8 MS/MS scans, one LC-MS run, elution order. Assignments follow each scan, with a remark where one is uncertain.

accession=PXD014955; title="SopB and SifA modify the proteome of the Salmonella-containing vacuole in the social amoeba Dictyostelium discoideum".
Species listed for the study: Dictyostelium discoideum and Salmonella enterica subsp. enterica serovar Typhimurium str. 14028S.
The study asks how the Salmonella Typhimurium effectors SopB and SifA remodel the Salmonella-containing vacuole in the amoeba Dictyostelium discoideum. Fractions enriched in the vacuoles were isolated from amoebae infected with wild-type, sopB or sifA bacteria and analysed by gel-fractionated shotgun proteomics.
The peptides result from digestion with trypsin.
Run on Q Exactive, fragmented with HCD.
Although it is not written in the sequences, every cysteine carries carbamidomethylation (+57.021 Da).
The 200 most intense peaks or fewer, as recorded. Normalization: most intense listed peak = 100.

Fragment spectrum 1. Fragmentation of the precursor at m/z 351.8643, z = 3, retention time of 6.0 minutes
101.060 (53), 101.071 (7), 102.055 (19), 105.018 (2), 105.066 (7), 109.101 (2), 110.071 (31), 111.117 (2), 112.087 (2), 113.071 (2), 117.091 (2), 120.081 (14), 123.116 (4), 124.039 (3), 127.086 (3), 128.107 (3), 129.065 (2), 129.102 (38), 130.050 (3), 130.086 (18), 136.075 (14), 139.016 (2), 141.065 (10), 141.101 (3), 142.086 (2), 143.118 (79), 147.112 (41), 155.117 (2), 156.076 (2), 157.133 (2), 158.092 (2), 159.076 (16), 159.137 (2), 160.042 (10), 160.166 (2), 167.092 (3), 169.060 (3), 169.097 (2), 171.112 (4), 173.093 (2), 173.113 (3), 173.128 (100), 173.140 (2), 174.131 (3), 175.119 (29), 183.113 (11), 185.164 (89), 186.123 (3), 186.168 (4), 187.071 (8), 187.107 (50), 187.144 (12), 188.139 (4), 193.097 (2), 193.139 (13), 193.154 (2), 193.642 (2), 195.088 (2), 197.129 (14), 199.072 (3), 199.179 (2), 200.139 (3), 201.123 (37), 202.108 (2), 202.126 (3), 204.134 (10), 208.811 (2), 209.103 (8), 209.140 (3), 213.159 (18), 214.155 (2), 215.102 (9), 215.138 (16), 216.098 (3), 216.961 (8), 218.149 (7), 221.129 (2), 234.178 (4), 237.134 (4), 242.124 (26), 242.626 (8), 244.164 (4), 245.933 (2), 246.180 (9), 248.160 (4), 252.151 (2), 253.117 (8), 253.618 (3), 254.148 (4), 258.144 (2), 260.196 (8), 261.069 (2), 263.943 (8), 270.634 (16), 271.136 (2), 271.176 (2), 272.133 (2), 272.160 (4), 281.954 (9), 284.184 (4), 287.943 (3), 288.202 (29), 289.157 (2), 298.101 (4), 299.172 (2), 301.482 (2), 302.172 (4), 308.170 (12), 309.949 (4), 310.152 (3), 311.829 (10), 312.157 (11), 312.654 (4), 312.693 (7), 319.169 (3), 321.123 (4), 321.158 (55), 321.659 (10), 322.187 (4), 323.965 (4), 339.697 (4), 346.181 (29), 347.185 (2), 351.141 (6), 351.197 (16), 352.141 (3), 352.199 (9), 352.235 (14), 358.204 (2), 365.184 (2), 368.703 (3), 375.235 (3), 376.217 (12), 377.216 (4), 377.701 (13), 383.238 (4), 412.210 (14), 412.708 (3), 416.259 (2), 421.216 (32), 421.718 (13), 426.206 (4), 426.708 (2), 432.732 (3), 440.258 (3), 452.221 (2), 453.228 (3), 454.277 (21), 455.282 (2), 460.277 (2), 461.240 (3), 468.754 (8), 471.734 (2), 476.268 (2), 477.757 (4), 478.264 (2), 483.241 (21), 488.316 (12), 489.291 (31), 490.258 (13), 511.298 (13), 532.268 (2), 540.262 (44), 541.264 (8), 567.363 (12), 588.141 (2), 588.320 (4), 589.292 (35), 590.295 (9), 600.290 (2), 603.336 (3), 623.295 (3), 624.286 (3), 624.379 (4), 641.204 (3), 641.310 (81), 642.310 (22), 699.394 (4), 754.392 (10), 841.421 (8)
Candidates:
#1 VLSLTGHGNR [99%]
Bonds covered: 8 of 9
Explained peaks:
185.164	a2
641.310	y6
321.158	y6++
540.262	y5
421.216	y8++
110.071	H immonium
346.181	y3
175.119	y1
242.124	y4++
642.310	y6 M+1
483.241	y4
213.159	b2
270.634	y5++
412.210	y8-H2O++
421.718	y8++ M+1
377.701	y7++
312.157	y6-H2O++
754.392	y7
321.659	y6++ M+1
841.421	y8
242.626	y4++ M+1
541.264	y5 M+1
468.754	y9-H2O++
186.168	a2 M+1
302.172	int(SLT)
254.148	int(LTG-H2O)
477.757	y9++
272.160	int(LTG)
412.708	y8-H2O++ M+1
623.295	y6-H2O
624.286	y6-NH3
272.133	y2-NH3
112.087	R-NH3 immonium
271.136	y5++ M+1
347.185	y3 M+1
158.092	y1-NH3

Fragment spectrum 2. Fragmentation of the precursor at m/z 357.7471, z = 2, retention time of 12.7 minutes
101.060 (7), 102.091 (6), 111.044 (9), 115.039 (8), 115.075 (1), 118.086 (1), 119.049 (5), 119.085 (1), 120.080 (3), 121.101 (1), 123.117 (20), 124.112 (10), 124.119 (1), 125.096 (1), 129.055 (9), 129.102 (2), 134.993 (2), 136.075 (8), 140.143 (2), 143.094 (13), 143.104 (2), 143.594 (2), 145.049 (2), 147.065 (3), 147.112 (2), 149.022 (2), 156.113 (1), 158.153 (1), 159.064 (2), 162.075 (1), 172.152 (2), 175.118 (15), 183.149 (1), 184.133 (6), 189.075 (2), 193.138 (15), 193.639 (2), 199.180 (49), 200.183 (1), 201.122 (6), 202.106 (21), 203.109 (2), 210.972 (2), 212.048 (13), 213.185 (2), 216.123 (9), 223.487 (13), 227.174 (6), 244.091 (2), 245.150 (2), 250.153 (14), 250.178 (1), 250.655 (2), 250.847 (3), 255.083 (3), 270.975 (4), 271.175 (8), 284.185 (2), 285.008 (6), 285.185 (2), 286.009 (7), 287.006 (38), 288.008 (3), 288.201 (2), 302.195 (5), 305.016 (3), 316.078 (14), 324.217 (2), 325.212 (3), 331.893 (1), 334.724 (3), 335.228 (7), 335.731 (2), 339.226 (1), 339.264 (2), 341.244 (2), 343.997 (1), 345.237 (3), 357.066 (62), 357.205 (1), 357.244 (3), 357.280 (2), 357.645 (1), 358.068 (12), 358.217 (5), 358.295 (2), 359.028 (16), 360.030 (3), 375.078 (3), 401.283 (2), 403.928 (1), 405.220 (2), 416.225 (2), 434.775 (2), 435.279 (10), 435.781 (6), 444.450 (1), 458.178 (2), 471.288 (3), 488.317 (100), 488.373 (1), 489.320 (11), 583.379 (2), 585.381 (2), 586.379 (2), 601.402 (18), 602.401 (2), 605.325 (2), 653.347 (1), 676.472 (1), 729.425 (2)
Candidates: unknown

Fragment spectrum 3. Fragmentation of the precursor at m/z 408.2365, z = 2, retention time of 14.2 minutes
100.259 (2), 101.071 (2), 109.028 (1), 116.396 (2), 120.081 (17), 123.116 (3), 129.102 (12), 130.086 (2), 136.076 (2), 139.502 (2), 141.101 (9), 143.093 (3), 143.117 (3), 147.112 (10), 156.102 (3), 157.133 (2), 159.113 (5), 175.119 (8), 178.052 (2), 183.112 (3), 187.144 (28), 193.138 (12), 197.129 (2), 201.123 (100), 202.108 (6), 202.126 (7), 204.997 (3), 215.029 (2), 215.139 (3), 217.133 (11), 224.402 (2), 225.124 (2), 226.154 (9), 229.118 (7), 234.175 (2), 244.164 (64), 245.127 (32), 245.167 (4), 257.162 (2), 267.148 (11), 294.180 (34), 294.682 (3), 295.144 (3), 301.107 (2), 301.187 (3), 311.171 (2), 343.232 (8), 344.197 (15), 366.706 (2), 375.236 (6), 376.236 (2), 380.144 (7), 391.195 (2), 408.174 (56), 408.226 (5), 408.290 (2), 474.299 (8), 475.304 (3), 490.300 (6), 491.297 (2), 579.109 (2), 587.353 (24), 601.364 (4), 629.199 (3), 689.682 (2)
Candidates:
#1 DIPFVPK [85%]
Bonds covered: 5 of 6
Explained peaks:
201.123	a2
244.164	y2
294.180	y5++
245.127	int(PF)
587.353	y5
120.081	F immonium
344.197	int(PFV)
129.102	y1-H2O
217.133	int(PF-CO)
147.112	y1
226.154	y2-H2O
343.232	y3
229.118	b2
202.126	a2 M+1
490.300	y4
245.167	y2 M+1
294.682	y5++ M+1
130.086	y1-NH3
197.129	int(VP)

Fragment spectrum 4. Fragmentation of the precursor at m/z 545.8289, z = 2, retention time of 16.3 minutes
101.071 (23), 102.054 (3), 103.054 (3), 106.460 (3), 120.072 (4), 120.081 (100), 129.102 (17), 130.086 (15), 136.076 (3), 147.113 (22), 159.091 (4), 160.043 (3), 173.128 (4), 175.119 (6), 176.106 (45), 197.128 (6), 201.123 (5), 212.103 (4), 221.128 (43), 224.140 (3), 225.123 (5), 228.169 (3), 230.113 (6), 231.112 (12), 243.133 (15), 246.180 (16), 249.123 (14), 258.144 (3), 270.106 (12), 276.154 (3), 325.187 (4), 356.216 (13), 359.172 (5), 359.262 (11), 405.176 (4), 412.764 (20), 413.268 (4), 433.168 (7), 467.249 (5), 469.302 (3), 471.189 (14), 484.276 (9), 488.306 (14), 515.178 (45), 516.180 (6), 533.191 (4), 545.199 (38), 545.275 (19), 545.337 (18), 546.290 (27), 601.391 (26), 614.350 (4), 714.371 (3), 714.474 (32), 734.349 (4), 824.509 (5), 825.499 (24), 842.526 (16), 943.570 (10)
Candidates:
#1 FTQLLEIVK [99%]
Bonds covered: 8 of 8
Explained peaks:
120.081	F immonium
221.128	a2
714.474	y6
601.391	y5
825.499	y7-NH3
101.071	Q immonium
147.113	y1
412.764	y7-H2O++
129.102	y1-H2O
246.180	y2
842.526	y7
243.133	int(LE)
130.086	y1-NH3
488.306	y4
249.123	b2
356.216	int(LLE)
231.112	b2-H2O
359.262	y3
943.570	y8
484.276	int(QLLE)
230.113	int(TQ)
359.172	b3-H2O
225.123	int(LE-H2O)
212.103	int(TQ-H2O)
413.268	y7-H2O++ M+1
714.371	b6-H2O
469.302	int(LLEI)
102.054	E immonium
228.169	y2-H2O

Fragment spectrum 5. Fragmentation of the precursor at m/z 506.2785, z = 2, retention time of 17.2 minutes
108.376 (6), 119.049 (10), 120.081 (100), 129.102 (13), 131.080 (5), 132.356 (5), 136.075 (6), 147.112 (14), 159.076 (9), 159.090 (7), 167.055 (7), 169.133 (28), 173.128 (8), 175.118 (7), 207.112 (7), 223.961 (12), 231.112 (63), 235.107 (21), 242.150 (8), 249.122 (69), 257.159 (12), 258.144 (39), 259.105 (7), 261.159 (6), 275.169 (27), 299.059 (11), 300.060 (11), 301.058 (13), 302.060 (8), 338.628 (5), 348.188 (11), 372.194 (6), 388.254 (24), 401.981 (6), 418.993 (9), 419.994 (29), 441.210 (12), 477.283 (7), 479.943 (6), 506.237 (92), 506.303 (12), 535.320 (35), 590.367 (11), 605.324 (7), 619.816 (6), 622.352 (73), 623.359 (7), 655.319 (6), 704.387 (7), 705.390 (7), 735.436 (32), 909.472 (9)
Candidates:
#1 EFLSFLQK [98%]
Bonds covered: 6 of 7
Explained peaks:
120.081	F immonium
622.352	y5
249.122	a2
258.144	y2-NH3
535.320	y4
735.436	y6
275.169	y2
388.254	y3
235.107	int(SF)
147.112	y1
129.102	y1-H2O
257.159	y2-H2O
348.188	int(FLS)
242.150	int(LQ)
207.112	int(SF-CO)
259.105	b2-H2O
623.359	y5 M+1
605.324	y5-NH3
372.194	b3-H2O
261.159	int(FL)

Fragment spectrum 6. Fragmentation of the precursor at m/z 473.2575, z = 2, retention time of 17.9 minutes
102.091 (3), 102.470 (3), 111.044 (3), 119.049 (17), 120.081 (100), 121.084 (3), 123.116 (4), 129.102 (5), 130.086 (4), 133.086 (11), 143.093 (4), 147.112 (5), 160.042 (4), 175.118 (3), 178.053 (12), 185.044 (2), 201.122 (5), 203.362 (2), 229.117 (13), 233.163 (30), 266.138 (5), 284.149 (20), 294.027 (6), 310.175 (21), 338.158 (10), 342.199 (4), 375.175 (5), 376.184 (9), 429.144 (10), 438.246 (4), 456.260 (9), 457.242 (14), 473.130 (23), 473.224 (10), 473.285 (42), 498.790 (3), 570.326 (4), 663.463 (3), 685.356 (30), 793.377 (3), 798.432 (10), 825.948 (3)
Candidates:
#1 FLDLFYK [98%]
Bonds covered: 6 of 6
Explained peaks:
120.081	F immonium
233.163	a2
685.356	y5
310.175	y2
457.242	y3
229.117	int(LD)
798.432	y6
376.184	b3
201.122	int(LD-CO)
129.102	y1-H2O
147.112	y1
570.326	y4
130.086	y1-NH3
342.199	int(LDL)
121.084	F immonium M+1

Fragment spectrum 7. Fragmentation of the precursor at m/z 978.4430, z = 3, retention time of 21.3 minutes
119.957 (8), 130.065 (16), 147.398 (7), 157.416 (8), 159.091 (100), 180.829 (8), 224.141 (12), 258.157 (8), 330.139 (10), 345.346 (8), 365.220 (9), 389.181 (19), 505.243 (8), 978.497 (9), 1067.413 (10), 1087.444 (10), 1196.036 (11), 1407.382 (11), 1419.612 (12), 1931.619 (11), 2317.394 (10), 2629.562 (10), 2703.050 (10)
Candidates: not identified

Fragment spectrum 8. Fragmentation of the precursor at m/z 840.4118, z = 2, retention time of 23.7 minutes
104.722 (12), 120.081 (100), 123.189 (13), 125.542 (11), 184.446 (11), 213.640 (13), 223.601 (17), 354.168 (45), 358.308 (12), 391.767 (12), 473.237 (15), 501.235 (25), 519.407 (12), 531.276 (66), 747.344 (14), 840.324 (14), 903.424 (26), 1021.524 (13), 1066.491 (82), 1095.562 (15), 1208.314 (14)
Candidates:
#1 [Gln->pyro-Glu]-QLEFIYGVTDPTDAK [90%]
Bonds covered: 6 of 14
Explained peaks:
120.081	F immonium
1066.491	y10
531.276	y5
354.168	b3
903.424	y9
501.235	b4
473.237	a4
747.344	y7